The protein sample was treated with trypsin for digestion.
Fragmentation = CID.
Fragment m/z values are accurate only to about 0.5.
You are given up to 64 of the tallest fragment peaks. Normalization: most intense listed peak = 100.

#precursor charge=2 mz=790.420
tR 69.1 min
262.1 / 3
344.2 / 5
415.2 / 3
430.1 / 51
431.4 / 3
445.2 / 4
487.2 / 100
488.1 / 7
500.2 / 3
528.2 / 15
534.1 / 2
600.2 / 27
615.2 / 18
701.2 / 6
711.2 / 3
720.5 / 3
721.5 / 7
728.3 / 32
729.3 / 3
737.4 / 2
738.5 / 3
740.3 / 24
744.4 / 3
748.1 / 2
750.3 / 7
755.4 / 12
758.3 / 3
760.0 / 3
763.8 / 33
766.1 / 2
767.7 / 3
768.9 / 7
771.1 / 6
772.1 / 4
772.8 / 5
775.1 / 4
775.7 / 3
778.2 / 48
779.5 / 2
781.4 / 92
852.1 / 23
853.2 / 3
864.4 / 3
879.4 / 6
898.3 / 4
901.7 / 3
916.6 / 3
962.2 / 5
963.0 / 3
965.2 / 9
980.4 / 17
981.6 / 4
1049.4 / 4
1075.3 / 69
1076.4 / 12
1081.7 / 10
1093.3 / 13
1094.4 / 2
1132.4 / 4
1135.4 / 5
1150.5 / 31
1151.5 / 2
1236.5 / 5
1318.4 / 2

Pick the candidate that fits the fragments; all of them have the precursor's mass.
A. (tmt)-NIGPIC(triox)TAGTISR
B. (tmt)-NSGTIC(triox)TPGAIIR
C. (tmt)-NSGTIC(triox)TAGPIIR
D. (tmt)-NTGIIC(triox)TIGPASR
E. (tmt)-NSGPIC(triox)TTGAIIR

The answer is D. In terms of matched b and y ions, the counts are 5 for A, 5 for B, 5 for C, 18 for D and 4 for E.

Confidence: good, 90%
Peak assignments:
- y2, 262.1
- b1, 344.2
- y4, 430.1
- b2, 445.2
- y5, 487.2
- y5 13C, 488.1
- y6, 600.2
- b4, 615.2
- y7, 701.2
- b5, 728.3
- b5 13C, 729.3
- precursor-H2O++, 781.4
- y8, 852.1
- y8 13C, 853.2
- b6, 879.4
- y9, 965.2
- b7, 980.4
- b8, 1093.3
- b8 13C, 1094.4
- b9-H2O, 1132.4
- y11, 1135.4
- b9, 1150.5
- b9 13C, 1151.5
- y12, 1236.5
- b11, 1318.4